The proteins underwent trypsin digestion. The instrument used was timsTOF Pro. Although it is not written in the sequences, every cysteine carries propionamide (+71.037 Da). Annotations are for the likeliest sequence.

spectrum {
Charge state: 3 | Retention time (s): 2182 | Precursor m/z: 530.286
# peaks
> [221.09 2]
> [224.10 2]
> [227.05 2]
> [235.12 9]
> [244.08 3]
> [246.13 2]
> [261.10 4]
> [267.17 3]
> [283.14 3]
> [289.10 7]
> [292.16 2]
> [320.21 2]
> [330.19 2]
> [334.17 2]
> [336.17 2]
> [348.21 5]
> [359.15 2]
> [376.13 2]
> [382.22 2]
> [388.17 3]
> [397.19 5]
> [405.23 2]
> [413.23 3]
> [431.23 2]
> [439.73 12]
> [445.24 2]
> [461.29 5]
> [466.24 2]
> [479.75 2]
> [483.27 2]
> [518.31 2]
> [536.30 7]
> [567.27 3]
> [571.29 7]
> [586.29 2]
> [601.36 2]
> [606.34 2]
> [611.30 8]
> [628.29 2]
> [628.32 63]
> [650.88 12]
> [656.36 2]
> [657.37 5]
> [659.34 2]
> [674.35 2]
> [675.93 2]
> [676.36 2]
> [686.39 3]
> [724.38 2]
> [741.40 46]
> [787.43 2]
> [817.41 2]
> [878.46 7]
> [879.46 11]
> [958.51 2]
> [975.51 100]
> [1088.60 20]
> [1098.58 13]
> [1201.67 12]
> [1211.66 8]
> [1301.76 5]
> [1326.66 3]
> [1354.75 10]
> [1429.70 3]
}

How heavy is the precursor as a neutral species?
Subtract 1.00728 from the m/z and multiply the result by 3: 1587.836 Da.

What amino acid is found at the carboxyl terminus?
Arginine, written R.

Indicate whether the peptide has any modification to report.
Nope.

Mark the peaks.
ion	m/z
PH internal	235.12
a2	261.10
b2	289.10
LPH internal	348.21
b3	388.17
PHIG internal	405.23
y3	413.23
y8^2+	439.73
ILPH internal	461.29
y9-NH3^2+	479.75
y10-NH3^2+	536.30
y5	571.29
y6-NH3	611.30
y6	628.32
y12^2+	650.88
y7-NH3	724.38
y7	741.40
y8	878.46
y9	975.51
y10	1088.60
y11	1201.67

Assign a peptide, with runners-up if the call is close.
  NCVILPHIGSATHR	99%

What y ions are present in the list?
y3, y5, y6, y7, y8, y9, y10, y11 and y12.

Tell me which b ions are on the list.
b2 and b3.

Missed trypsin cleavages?
No.

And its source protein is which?
Glyoxylate reductase/hydroxypyruvate reductase (GRHPR, Q9UBQ7), residues 287 to 300.